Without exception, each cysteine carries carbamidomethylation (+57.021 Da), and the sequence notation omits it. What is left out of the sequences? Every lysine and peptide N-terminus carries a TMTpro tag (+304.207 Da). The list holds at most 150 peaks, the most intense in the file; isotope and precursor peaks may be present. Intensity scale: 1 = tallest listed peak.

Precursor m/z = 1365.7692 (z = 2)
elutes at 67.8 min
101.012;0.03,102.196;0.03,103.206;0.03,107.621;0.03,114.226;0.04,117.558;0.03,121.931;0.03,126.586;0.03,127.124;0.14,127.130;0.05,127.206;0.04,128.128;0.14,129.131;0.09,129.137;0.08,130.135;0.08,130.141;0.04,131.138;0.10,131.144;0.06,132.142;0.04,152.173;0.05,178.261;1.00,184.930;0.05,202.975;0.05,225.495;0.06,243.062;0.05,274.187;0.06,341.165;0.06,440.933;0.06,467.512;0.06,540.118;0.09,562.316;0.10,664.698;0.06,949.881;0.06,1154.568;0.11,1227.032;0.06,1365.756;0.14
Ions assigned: reporter ion 127.124; reporter ion 127.130; reporter ion 128.128; reporter ion 129.131; reporter ion 129.137; reporter ion 130.135; reporter ion 130.141; reporter ion 131.138; reporter ion 131.144; reporter ion 132.142; y2 274.187; b2 562.316; y10 1154.568; prec(2+) 1365.756
Top hit: EQILLQKDYESASLTEVR - tentative, 60%

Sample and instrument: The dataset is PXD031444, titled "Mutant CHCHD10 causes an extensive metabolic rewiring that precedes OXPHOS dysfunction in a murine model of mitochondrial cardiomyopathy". The sample comes from Mus musculus. Experimental condition: material: heart. Peptides were generated by digestion with trypsin. Data were collected with HCD fragmentation on Orbitrap Fusion Lumos.